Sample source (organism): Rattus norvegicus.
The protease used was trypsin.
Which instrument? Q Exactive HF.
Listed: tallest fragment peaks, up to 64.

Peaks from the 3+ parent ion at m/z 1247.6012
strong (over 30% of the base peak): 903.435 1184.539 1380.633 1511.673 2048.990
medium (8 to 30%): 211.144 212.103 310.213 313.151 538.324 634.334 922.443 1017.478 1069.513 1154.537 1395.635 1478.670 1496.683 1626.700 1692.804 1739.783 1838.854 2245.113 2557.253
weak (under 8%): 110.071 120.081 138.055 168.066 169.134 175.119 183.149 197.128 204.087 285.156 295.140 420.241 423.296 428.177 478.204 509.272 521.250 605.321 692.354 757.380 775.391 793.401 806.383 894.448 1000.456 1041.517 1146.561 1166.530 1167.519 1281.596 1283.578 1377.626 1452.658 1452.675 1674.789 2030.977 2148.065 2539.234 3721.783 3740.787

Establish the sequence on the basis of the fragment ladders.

A precursor at m/z 1247.6012 with charge 3+ means a neutral mass of 3739.782 Da.

y ions read from the C-terminal end; the starting point is water plus a proton (19.018):
y1 175.119: +156.101 = R
y? 521.250: +346.131 = an unassigned stretch
y? 634.334: +113.084 = L/I
y? 806.383: +172.049 = tentatively D + G, order unknown
y? 903.435: +97.052 = P
y? 1017.478: +114.043 = N
y? 1154.537: +137.059 = H
y? 1283.578: +129.041 = E
y? 1380.633: +97.055 = P
y? 1511.673: +131.040 = M
y? 1626.700: +115.027 = D
y? 1739.783: +113.083 = L/I
y? 1838.854: +99.071 = V
y? 2048.990: +210.136 = tentatively L/I + P, order unknown
y? 2148.065: +99.075 = V
y? 2245.113: +97.048 = P
y? 2557.253: +312.140 = an unassigned stretch
From the final y ion to the full peptide (MH+): 1183.54 = an unassigned stretch

b fragments, read from the N-terminus, starting with one proton (1.007):
b1 420.241: +419.234 = D with the terminal +304.21
b3 605.321: +185.080 = tentatively A + N, or G + Q, order unknown
b4 692.354: +87.033 = S
b5 793.401: +101.047 = T
b6 922.443: +129.042 = E
b7 1069.513: +147.070 = F
b8 1184.539: +115.026 = D
b9 1281.596: +97.057 = P
b10 1395.635: +114.039 = N
b11 1496.683: +101.048 = T
b13 1692.804: +196.121 = tentatively P + V, order unknown

These singly charged ions give only part of the sequence: [TMTpro]-D[gap 185.080]STEFDPNTPV[gap 210.136]VLDMPEHNP[gap 172.049]L[gap 346.131]R. L stands for leucine or isoleucine, which have the same mass.

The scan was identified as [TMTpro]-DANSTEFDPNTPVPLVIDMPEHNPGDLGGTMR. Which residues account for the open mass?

- AN: calculated 185.080, observed 185.080
- PL: calculated 210.137, observed 210.136
- GD: calculated 172.048, observed 172.049
- GGTM: calculated 346.131, observed 346.131
The whole peptide comes to 3739.778 Da, against 3739.782 measured.

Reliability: 99%
Assigned peaks:
m/z 1184.539: b8
m/z 1380.633: y13
m/z 2048.990: y19
m/z 903.435: y9
m/z 1511.673: y14
m/z 634.334: y6
m/z 1496.683: b11
m/z 922.443: b6
m/z 1626.700: y15
m/z 1069.513: b7
m/z 1739.783: y16
m/z 1017.478: y10
m/z 1154.537: y11
m/z 1478.670: b11-H2O
m/z 313.151: internal PNT
m/z 2557.253: y24
m/z 538.324: internal PLVID
m/z 2245.113: y21
m/z 1838.854: y17
m/z 310.213: internal VPL
m/z 1395.635: b10
m/z 1692.804: b13
m/z 211.144: internal PL
m/z 212.103: internal PN
m/z 793.401: b5
m/z 605.321: b3
m/z 420.241: b1
m/z 692.354: b4
m/z 1674.789: b13-H2O
m/z 1167.519: b8-NH3
m/z 183.149: internal PL-CO
m/z 169.134: internal PV-CO
m/z 1166.530: b8-H2O
m/z 295.140: internal PNT-H2O
m/z 509.272: internal PNTPV
m/z 2030.977: y19-H2O
m/z 521.250: y5
m/z 3740.787: precursor
m/z 775.391: b5-H2O
m/z 1283.578: y12
m/z 175.119: y1
m/z 110.071: imm. H
m/z 2539.234: y24-H2O
m/z 1281.596: b9
m/z 894.448: a6
m/z 478.204: internal PEHN
m/z 1041.517: a7
m/z 428.177: internal DPNT
m/z 120.081: imm. F
m/z 197.128: internal PV
m/z 1000.456: y10-NH3
m/z 1377.626: b10-H2O
m/z 806.383: y8
m/z 423.296: internal PLVI
m/z 2148.065: y20